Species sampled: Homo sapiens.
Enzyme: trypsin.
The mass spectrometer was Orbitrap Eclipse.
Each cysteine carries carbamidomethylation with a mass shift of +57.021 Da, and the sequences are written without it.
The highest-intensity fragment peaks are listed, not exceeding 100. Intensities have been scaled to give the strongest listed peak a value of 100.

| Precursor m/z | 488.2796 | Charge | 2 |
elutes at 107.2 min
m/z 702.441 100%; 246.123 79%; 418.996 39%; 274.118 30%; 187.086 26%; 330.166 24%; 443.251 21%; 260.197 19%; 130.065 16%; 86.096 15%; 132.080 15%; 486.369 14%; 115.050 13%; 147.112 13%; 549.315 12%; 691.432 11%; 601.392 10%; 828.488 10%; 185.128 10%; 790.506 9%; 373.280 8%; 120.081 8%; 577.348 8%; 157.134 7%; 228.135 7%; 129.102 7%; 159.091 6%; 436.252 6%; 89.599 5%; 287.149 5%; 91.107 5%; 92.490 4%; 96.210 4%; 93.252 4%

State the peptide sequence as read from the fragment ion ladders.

Precursor record: m/z 488.2796 | charge 2+ | neutral mass 974.545 Da.

y ladder, read from the C-terminal end, beginning with water plus a proton (19.018):
y1 147.112: +128.094 = K
y2 260.197: +113.085 = L/I
y3 373.280: +113.083 = L/I
y4 486.369: +113.089 = L/I
y5 601.392: +115.023 = D
y6 702.441: +101.049 = T
From: last y ion; to: whole peptide (MH+); difference: 273.11 = a gap that could be C(+57.02) + L/I, or S + W

From these steps alone: [gap 273.11]TDLLLK. Read L as L or I.

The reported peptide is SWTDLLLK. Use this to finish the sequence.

The gap of 273.11 is SW, calculated 273.111.
Peptide mass: 974.544 Da (calculated).

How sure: 99%
Peaks accounted for:
y1 +K: 147.112
y2 +L: 260.197
y3 +L: 373.280
y4 +L: 486.369
y5 +D: 601.392
y6 +T: 702.441
b2 +SW: 274.118
y1-H2O: 129.102
y7-NH3++: 436.252
a2: 246.123
internal-TDL: 330.166
internal-TDLL: 443.251
imm(L/I): 86.096
imm(W): 159.091